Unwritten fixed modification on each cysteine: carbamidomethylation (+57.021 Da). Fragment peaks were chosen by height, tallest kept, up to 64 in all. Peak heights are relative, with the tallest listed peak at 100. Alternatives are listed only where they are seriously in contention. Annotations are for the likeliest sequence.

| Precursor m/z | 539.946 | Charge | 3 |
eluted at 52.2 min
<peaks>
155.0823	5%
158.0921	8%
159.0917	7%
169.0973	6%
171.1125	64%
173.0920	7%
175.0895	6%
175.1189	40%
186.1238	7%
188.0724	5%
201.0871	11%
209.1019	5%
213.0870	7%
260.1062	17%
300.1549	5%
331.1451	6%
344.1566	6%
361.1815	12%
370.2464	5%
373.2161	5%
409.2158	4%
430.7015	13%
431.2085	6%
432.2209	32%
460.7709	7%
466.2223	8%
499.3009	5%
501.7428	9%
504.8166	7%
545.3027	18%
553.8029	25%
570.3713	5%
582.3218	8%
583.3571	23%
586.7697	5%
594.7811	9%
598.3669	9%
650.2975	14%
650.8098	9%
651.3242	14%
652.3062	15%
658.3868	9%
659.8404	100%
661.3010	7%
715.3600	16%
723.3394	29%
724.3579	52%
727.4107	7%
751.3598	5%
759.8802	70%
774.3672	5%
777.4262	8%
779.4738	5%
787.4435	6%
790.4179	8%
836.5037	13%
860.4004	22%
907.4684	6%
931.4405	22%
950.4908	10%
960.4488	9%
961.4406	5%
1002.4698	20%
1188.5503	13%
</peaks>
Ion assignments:
y_1: 175.12
y_3: 361.18
y_4: 432.22
y_5: 545.30
y_6: 658.39
y_8: 950.49
y_9^2: 553.80
y_11^2: 659.84
y_12^2: 724.36
y_13^2: 759.88
b_2: 171.11
b_3: 300.15
b_8: 960.45
y_1-17: 158.09
y_3-17: 344.16
y_11-17^2: 651.32
y_12-18^2: 715.36
y_13-17^2: 751.36
int AE-28: 173.09
int AE: 201.09
int PD: 213.09
Best hit: VAEPDRYEIIAGER [near certain, 99%]
Modified residues: none | Calculated monoisotopic mass: 1616.8158 Da | Explained intensity: 56% | Backbone bonds with an ion: 10 of 13 | Observed mass: 1616.816 Da | Stretches of unproven order: P4-D5, Y7-E8, G12-E13
Looks chimeric with: VAMQWAAHANEAYR (3+), giving y_3 409.22, y_5 652.31, y_6 723.34, y_7 860.40, y_8 931.44, y_9 1002.47, y_10 1188.55

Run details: Sample species: Cupriavidus metallidurans CH34. Recorded for this sample: medium: Tris-buffered mineral salt medium with sodium gluconate. The enzyme used for digestion was trypsin. The instrument in this experiment was Orbitrap Exploris 480; ions were fragmented by HCD.